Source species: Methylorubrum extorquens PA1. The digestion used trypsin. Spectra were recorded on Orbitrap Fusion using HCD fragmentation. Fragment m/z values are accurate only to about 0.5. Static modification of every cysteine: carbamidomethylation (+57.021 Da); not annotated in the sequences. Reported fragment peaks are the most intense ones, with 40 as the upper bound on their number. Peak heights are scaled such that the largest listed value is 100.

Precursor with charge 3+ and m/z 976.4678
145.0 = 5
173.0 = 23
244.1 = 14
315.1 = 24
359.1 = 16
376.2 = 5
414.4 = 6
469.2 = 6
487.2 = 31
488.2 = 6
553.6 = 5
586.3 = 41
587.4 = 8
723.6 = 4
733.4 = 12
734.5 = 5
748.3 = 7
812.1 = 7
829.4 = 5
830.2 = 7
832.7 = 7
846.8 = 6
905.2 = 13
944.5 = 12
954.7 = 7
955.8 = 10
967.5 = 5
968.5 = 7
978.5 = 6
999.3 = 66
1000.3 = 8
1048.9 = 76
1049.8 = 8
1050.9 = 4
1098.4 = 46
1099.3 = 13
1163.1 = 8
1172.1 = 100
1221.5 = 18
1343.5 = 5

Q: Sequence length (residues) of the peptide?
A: 28 amino acid residues.

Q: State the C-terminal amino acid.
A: Arginine, symbol R.

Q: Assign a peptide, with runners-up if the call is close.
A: {"(carb)-EADQVFVVSTGEGARNEGAEDVAGHLAR": "probable, 90%"}

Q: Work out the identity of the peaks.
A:
y7 723.6
y9 +ED 967.5
y14++ 748.3
y16++ +GA 812.1
y18++ +GE 905.2
y19++ +T 955.8
y20++ +S 999.3
y21++ +V 1048.9
y22++ +V 1098.4
y23++ +F 1172.1
y24++ +V 1221.5
b1 +(carb)-E 173.0
b2 +A 244.1
b3 +D 359.1
b4 +Q 487.2
b5 +V 586.3
b6 +F 733.4
b4-H2O 469.2
a1 145.0
b4 isotope 488.2
b5 isotope 587.4
b6 isotope 734.5

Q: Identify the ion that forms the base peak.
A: The peak at m/z 1172.1 belongs to y23++, i.e. the last 23 residues (FVVSTGEGARNEGAEDVAGHLAR), charge 2+.

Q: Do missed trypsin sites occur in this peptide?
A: The peptide has 1, after R15.